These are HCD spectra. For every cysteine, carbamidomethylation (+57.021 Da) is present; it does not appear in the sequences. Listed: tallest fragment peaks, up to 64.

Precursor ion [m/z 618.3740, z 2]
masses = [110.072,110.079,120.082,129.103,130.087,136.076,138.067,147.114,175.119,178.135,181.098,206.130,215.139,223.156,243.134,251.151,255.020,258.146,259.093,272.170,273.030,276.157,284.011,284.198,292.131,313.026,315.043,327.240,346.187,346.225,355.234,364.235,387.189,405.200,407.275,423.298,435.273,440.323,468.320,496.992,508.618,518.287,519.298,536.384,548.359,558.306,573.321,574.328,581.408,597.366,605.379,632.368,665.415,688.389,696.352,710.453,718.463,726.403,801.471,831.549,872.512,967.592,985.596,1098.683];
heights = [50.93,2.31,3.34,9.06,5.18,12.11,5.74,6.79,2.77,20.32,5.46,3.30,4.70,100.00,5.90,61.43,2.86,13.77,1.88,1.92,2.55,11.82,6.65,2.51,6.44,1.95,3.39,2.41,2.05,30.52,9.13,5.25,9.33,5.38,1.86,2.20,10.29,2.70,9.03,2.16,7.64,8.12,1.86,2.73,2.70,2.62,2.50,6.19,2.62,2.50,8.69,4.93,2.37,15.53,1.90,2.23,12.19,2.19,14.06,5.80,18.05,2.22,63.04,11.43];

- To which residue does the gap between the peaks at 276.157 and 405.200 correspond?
  The gap comes to 129.043. The residue that fits is glutamate (E), residue mass 129.043.

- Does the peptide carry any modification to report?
  No, none to report.

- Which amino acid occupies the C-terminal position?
  K (lysine).

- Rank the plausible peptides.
  HILALGLLEEK
Certainty: secure, 99%
Alternatives: nothing close

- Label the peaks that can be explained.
  H immonium at 110.072, y1-H2O at 129.103, y1-NH3 at 130.087, y1 at 147.114, int LE-CO at 215.139, a2 at 223.156, int LE at 243.134, b2 at 251.151, y2-H2O at 258.146, int EE at 259.093, y2 at 276.157, int LGL at 284.198, b3-H2O at 346.225, int LALG at 355.234, b3 at 364.235, y3-H2O at 387.189, y3 at 405.200, b8-H2O^2 at 407.275, b4 at 435.273, y4 at 518.287, b5 at 548.359, b6 at 605.379, y6 at 688.389, b7 at 718.463, y7 at 801.471, b8 at 831.549, y8 at 872.512, y9-H2O at 967.592, y9 at 985.596, y10 at 1098.683

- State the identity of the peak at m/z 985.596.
  The peak at m/z 985.596 comes from y9, that is, the last 9 residues (LALGLLEEK), charge 1+.

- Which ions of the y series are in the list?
  y1, y2, y3, y4, y6, y7, y8, y9 and y10.

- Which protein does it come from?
  E3 ubiquitin-protein ligase UBR1 (UBR1, Q8IWV7), residues 916 to 926.